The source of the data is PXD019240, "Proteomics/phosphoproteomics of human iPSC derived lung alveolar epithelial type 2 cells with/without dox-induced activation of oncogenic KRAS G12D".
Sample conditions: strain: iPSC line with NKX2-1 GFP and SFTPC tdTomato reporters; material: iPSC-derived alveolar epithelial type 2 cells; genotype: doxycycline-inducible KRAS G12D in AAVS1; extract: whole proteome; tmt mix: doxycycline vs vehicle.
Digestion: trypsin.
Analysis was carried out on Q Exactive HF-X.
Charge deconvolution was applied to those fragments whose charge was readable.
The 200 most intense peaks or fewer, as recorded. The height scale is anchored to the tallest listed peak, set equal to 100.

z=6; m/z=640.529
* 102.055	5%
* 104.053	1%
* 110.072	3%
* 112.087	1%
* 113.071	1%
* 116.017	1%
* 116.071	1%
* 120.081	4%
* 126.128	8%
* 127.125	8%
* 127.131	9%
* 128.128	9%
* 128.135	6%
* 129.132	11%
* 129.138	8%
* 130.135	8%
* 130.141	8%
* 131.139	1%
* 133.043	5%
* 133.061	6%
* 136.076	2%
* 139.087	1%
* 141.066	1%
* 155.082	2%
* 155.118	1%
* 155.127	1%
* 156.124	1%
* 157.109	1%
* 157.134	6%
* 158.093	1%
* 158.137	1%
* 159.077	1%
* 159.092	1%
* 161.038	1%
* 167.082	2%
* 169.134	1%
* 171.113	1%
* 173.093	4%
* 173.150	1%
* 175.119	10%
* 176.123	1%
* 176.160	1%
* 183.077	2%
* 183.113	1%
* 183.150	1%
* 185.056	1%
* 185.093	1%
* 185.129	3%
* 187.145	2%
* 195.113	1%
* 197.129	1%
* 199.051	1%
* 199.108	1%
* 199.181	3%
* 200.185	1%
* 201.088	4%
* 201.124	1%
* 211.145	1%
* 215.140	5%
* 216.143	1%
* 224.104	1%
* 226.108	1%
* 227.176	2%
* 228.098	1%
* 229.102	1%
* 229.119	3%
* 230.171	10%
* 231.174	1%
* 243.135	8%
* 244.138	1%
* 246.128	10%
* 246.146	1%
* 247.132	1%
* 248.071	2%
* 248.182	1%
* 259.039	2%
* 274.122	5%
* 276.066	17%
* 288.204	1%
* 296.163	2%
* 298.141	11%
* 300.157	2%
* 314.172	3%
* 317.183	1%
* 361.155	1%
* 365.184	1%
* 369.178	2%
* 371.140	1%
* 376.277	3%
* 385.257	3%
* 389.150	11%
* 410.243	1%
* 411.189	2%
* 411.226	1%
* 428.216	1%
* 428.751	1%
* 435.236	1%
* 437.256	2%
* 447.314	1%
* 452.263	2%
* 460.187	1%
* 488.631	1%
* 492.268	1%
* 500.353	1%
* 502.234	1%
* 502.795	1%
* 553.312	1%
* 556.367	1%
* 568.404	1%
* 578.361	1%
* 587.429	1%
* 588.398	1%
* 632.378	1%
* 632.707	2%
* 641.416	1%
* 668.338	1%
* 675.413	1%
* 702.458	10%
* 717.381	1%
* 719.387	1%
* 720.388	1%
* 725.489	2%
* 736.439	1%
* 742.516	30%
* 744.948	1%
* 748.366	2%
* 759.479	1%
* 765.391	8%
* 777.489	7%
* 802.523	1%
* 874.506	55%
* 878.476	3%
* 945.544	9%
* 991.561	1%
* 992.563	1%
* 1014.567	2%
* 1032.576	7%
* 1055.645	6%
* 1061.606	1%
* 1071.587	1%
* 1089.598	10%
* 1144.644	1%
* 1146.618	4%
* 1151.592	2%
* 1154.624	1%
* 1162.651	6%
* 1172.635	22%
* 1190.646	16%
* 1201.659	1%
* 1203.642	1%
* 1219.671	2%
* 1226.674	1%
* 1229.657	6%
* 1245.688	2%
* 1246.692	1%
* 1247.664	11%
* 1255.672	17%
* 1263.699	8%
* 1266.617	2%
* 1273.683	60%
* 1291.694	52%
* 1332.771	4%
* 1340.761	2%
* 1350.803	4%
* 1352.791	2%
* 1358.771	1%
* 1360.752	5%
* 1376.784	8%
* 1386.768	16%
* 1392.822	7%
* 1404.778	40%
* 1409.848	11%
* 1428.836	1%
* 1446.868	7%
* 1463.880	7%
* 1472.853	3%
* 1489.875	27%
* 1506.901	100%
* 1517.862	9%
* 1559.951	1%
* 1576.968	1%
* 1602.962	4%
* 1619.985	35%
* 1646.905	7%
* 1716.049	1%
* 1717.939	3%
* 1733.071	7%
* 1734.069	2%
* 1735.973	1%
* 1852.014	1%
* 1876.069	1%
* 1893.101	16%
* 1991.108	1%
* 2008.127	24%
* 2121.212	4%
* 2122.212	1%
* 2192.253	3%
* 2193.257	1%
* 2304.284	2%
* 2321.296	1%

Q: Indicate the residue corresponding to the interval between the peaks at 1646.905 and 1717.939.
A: The spacing of 71.034 matches alanine (A), whose residue mass is 71.037.

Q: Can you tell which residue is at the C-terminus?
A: Arginine (R)

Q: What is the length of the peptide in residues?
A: Peptide length = 29 residues.

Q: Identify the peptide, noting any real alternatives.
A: [TMT6plex]-K[TMT6plex]DGN[Deamidated]ASGTTLLEALDC[Carbamidomethyl]ILPPTRPTDK[TMT6plex]PLR (confidence 0.98)

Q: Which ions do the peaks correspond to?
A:
* 102.055 = E immonium
* 112.087 = R-NH3 immonium
* 126.128 = reporter ion
* 127.125 = reporter ion
* 127.131 = reporter ion
* 128.128 = reporter ion
* 128.135 = reporter ion
* 129.132 = reporter ion
* 129.138 = reporter ion
* 130.135 = reporter ion
* 130.141 = reporter ion
* 131.139 = reporter ion
* 133.043 = C(cam) immonium
* 141.066 = internal AS-H2O
* 157.109 = y1-H2O+
* 157.134 = internal AL-CO
* 158.093 = y1-NH3+
* 158.137 = internal AL-CO iso1
* 159.077 = internal AS
* 171.113 = internal PT-CO
* 173.093 = internal EA-CO
* 175.119 = y1+
* 176.123 = y1+ iso1
* 183.077 = internal EA-H2O
* 183.150 = internal LP-CO
* 185.129 = internal AL
* 187.145 = internal TL-CO
* 195.113 = internal PP
* 197.129 = internal TL-H2O
* 199.108 = internal PT
* 199.181 = internal LL-CO
* 200.185 = internal LL-CO iso1
* 201.088 = internal EA
* 201.124 = internal LD-CO
* 211.145 = internal LP
* 215.140 = internal TL
* 216.143 = internal TL iso1
* 227.176 = internal LL
* 229.119 = internal LD
* 230.171 = intact tag
* 231.174 = intact tag iso1
* 243.135 = internal LE
* 244.138 = internal LE iso1
* 246.128 = internal C[Carbamidomethyl]I-CO
* 247.132 = internal C[Carbamidomethyl]I-CO iso1
* 248.071 = internal DC[Carbamidomethyl]-CO
* 274.122 = internal C[Carbamidomethyl]I
* 276.066 = internal DC[Carbamidomethyl]
* 288.204 = y2+
* 296.163 = internal PPT
* 300.157 = internal ALD
* 314.172 = internal LEA
* 385.257 = y3+
* 389.150 = internal LDC[Carbamidomethyl]
* 428.751 = b4-H2O++
* 452.263 = internal PPTR
* 460.187 = internal ALDC[Carbamidomethyl]
* 502.234 = internal LDC[Carbamidomethyl]I
* 553.312 = internal PTRPT
* 568.404 = internal K[TMT6plex]PL
* 578.361 = y13+++
* 587.429 = b1+
* 668.338 = internal PTRPTD
* 702.458 = b2+
* 725.489 = y4-NH3+
* 742.516 = y4+
* 744.948 = y11-H2O++
* 759.479 = b3+
* 874.506 = b4+
* 945.544 = b5+
* 1014.567 = b6-H2O+
* 1032.576 = b6+
* 1055.645 = y7+
* 1061.606 = a7+
* 1071.587 = b7-H2O+
* 1089.598 = b7+
* 1162.651 = a8+
* 1172.635 = b8-H2O+
* 1190.646 = b8+
* 1263.699 = a9+
* 1273.683 = b9-H2O+
* 1291.694 = b9+
* 1376.784 = a10+
* 1386.768 = b10-H2O+
* 1392.822 = y10-NH3+
* 1404.778 = b10+
* 1409.848 = y10+
* 1489.875 = y11-NH3+
* 1506.901 = y11+
* 1517.862 = b11+
* 1602.962 = y12-NH3+
* 1619.985 = y12+
* 1646.905 = b12+
* 1716.049 = y13-NH3+
* 1717.939 = b13+
* 1733.071 = y13+
* 1734.069 = y13+ iso1
* 1876.069 = y14-NH3+
* 1893.101 = y14+
* 1991.108 = y15-NH3+
* 2008.127 = y15+
* 2121.212 = y16+
* 2122.212 = y16+ iso1
* 2192.253 = y17+
* 2193.257 = y17+ iso1
* 2304.284 = y18-NH3+
* 2321.296 = y18+